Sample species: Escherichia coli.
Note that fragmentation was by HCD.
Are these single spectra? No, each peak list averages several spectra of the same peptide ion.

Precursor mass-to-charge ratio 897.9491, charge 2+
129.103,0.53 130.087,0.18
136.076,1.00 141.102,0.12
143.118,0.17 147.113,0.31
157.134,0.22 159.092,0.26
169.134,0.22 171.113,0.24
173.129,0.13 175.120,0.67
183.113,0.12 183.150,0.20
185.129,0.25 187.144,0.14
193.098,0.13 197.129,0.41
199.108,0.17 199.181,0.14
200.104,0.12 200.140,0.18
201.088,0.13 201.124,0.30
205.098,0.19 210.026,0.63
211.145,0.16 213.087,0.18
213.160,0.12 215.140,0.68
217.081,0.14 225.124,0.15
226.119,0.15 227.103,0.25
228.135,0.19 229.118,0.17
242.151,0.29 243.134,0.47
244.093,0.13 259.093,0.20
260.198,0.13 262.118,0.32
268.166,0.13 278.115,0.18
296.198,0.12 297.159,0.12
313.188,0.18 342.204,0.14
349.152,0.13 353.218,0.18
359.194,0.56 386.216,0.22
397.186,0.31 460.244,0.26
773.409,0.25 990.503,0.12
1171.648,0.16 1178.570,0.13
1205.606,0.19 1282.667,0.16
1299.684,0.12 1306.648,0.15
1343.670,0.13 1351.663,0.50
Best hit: FGGYAQS[+27.9949]GLLAEITPDK - 99%
PTMs: formylation on S7
Elemental formula: C81H123N19O27
Monoisotopic mass: 1793.8836 Da
Protein: Maltose/maltodextrin-binding periplasmic protein (malE, P0AEX9)
Protein positions: 93-109
Species: Escherichia coli
Marked peaks:
129.103,0.53 [y(1)-H2O] 130.087,0.18 [y(1)-NH3]
136.076,1.00 [Imm-Y] 141.102,0.12 [none]
143.118,0.17 [none] 147.113,0.31 [y(1)]
157.134,0.22 [none] 159.092,0.26 [none]
169.134,0.22 [none] 171.113,0.24 [none]
173.129,0.13 [none] 175.120,0.67 [none]
183.113,0.12 [none] 183.150,0.20 [none]
185.129,0.25 [none] 187.144,0.14 [none]
193.098,0.13 [none] 197.129,0.41 [none]
199.108,0.17 [none] 199.181,0.14 [none]
200.104,0.12 [none] 200.140,0.18 [none]
201.088,0.13 [none] 201.124,0.30 [none]
205.098,0.19 [b(2)] 210.026,0.63 [none]
211.145,0.16 [none] 213.087,0.18 [none]
213.160,0.12 [none] 215.140,0.68 [none]
217.081,0.14 [none] 225.124,0.15 [none]
226.119,0.15 [none] 227.103,0.25 [none]
228.135,0.19 [none] 229.118,0.17 [none]
242.151,0.29 [none] 243.134,0.47 [none]
244.093,0.13 [none] 259.093,0.20 [none]
260.198,0.13 [none] 262.118,0.32 [b(3)]
268.166,0.13 [none] 278.115,0.18 [int GGY]
296.198,0.12 [none] 297.159,0.12 [none]
313.188,0.18 [none] 342.204,0.14 [none]
349.152,0.13 [int GGYA] 353.218,0.18 [none]
359.194,0.56 [y(3)] 386.216,0.22 [none]
397.186,0.31 [none] 460.244,0.26 [y(4)]
773.409,0.25 [y(7)] 990.503,0.12 [none]
1171.648,0.16 [none] 1178.570,0.13 [none]
1205.606,0.19 [none] 1282.667,0.16 [y(12)-NH3]
1299.684,0.12 [y(12)] 1306.648,0.15 [none]
1343.670,0.13 [none] 1351.663,0.50 [none]